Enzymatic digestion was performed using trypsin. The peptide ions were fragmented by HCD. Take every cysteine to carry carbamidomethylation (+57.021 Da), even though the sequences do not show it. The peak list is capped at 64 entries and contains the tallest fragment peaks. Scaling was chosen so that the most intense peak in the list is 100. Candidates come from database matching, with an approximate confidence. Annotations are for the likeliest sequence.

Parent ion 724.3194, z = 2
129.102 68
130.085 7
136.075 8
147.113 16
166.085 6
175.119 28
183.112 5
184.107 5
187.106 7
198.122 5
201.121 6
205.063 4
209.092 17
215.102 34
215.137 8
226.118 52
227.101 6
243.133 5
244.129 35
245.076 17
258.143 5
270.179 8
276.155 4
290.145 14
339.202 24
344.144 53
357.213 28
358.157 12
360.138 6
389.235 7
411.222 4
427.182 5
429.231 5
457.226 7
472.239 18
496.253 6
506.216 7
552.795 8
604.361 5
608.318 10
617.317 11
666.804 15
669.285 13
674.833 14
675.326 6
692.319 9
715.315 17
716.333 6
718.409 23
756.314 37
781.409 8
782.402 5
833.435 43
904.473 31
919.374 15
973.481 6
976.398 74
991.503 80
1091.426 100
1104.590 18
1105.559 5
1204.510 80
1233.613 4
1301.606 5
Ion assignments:
175.119 y1 +R
290.145 y2 +D
506.216 y4 +SE
669.285 y5 +Y
756.314 y6 +S
919.374 y7 +Y
976.398 y8 +G
1091.426 y9 +D
1204.510 y10 +L
666.804 y11^2 +K
244.129 b2 +DK
357.213 b3 +L
472.239 b4 +D
692.319 b6 +GY
226.118 b2-H2O
227.101 b2-NH3
339.202 b3-H2O
715.315 prec-H2O^2
245.076 internal ED
136.075 immonium Y
Hits:
1. DKLDGYSYSEDR: confident, 99%
Monoisotopic mass: 1446.6263 Da
Precursor error: -1.4 ppm
Matched intensity: 50%
Backbone bonds with an ion: 10 of 11
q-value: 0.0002
Measured neutral mass: 1446.624 Da
Residues the ladder does not order: S9-E10